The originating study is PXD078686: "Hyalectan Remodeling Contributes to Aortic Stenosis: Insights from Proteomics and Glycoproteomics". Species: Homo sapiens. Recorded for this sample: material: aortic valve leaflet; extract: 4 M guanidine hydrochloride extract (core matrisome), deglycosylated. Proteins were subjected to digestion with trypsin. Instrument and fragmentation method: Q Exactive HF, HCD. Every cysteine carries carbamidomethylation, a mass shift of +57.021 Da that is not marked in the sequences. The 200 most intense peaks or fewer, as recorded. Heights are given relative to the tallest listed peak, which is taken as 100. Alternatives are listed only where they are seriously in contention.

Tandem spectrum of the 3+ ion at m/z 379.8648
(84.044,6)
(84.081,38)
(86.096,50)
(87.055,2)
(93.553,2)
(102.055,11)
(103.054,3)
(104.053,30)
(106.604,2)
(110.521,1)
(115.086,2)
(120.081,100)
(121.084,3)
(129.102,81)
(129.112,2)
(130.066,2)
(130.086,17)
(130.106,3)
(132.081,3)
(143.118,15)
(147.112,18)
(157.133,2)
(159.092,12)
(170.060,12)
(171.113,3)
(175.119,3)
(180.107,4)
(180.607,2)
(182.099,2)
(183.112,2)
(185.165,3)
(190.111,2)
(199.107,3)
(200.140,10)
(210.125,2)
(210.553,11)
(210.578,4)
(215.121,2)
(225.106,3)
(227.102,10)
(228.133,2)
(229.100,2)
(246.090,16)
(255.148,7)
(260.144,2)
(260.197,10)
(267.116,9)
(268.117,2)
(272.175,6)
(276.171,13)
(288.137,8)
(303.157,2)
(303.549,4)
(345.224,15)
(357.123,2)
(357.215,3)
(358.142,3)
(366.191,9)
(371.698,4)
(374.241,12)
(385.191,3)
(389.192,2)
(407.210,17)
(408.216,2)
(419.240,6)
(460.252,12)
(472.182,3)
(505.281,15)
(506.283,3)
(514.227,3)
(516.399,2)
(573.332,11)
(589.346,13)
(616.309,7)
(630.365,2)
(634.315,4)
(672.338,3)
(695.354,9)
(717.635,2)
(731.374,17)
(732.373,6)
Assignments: 84.044 (immonium E-H2O) | 84.081 (immonium K-NH3) | 86.096 (immonium L/I) | 87.055 (immonium N) | 102.055 (immonium E) | 104.053 (immonium M) | 120.081 (immonium F) | 121.084 (immonium F isotope) | 129.102 (y1-H2O) | 130.086 (y1-NH3) | 147.112 (y1) | 199.107 (int(PE-CO)) | 200.140 (int(NI-CO)) | 227.102 (int(PE)) | 228.133 (int(NI)) | 229.100 (int(MP)) | 246.090 (int(MN)) | 260.144 (int(KM)) | 260.197 (y2) | 276.171 (b2) | 357.215 (y3-NH3) | 358.142 (int(MPE)) | 366.191 (y6++) | 374.241 (y3) | 407.210 (b3) | 408.216 (b3 isotope) | 472.182 (int(PEMN)) | 505.281 (y4) | 506.283 (y4 isotope) | 616.309 (y5-H2O) | 634.315 (y5) | 731.374 (y6) | 732.373 (y6 isotope)
Peptide: FKMPEMNIK
Confidence: high
Chemical formula: C51H84N12O13S2 | Matched intensity: 69% | Cleavages seen: 7 of 8 | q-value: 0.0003 | Taxon: Homo sapiens